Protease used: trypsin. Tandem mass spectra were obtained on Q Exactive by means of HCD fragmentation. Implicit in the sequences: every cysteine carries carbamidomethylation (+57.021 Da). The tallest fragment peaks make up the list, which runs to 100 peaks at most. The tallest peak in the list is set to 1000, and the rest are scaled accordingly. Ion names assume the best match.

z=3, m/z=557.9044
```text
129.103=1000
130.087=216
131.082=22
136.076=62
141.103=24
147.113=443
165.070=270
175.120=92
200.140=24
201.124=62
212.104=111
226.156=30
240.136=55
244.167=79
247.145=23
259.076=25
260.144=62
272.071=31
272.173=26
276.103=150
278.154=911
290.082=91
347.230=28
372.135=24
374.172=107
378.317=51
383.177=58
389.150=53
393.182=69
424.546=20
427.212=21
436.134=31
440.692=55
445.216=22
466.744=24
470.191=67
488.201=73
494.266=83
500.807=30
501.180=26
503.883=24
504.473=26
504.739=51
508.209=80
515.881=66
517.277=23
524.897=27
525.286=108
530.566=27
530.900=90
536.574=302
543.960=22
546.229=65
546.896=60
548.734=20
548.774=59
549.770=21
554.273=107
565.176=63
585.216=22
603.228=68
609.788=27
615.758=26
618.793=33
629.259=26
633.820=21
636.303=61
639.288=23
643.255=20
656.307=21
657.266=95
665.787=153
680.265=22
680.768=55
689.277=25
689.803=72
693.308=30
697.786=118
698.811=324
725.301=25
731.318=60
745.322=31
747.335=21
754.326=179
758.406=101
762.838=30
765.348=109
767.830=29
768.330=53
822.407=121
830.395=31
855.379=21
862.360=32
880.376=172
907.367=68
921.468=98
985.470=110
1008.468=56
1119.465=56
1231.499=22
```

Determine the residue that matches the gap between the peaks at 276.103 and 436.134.
Gap of 160.031 observed, consistent with residue mass 160.031 for cysteine (C) with carbamidomethylation.

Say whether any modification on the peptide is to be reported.
Yes, the peptide has oxidation on M1.

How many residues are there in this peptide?
Residues: 13.

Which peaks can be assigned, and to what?
129.103 y1-H2O, 278.154 y2, 147.113 y1, 698.811 y11++, 536.574 parent-CH4SO+++, 130.087 y1-NH3, 754.326 y12-NH3++, 880.376 y7, 276.103 b2, 697.786 b11++, 212.104 b2-CH4SO, 765.348 y6, 374.172 y6-H2O++, 554.273 y9++, 290.082 int. CE, 508.209 y4, 488.201 int. DEKD, 689.803 y11-H2O++, 393.182 y3, 907.367 b7, 565.176 b4, 260.144 y2-H2O, 636.303 y5, 383.177 y6++, 1008.468 y8, 440.692 y7++, 389.150 int. CEV, 504.739 y8++, 618.793 y10++, 862.360 y7-H2O, 272.071 int. CE-H2O, 436.134 b3, 762.838 y12++, 609.788 y10-H2O++, 501.180 b4-CH4SO, 689.277 b11-NH3++, 259.076 b2-NH3, 372.135 b3-CH4SO, 747.335 y6-H2O

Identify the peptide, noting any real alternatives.
M[Oxidation]QCEVKDEKDDMK (0.90)